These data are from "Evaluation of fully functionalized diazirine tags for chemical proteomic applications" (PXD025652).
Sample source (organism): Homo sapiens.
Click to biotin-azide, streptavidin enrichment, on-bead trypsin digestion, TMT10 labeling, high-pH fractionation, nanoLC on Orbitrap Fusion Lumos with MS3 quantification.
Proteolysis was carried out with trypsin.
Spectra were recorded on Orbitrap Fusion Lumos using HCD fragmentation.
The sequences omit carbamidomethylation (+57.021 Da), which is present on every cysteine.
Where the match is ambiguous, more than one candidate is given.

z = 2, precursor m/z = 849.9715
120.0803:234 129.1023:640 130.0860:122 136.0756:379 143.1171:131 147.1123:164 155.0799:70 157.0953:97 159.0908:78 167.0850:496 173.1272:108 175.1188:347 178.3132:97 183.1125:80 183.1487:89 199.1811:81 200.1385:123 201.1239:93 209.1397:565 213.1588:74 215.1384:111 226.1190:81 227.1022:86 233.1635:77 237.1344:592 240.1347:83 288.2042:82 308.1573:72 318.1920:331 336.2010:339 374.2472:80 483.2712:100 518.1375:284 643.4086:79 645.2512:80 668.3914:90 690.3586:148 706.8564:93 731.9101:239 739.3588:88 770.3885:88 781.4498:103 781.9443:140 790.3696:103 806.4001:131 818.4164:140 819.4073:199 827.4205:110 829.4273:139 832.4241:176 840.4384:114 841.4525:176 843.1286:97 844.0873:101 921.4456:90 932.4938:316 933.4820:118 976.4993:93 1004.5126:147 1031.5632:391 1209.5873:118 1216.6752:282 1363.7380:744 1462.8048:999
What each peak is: 175.1188 -> y1, 690.3586 -> y6, 819.4073 -> y7, 932.4938 -> y8, 1031.5632 -> y9, 1216.6752 -> y11, 1363.7380 -> y12, 1462.8048 -> y13, 731.9101 -> y13^2, 781.4498 -> y14^2, 237.1344 -> b2, 336.2010 -> b3, 483.2712 -> b4, 668.3914 -> b6, 318.1920 -> b3-H2O, 209.1397 -> a2, 841.4525 -> parent-NH3^2, 213.1588 -> int(VL), 120.0803 -> Imm-F, 781.9443 -> y14^2 13C
Proposed peptide: HVVFGKVLEGMEVVR
Reliability: high, 99%
Modified residues: none | Chemical formula: C77H127N21O20S | Precursor mass error: -0.1 ppm | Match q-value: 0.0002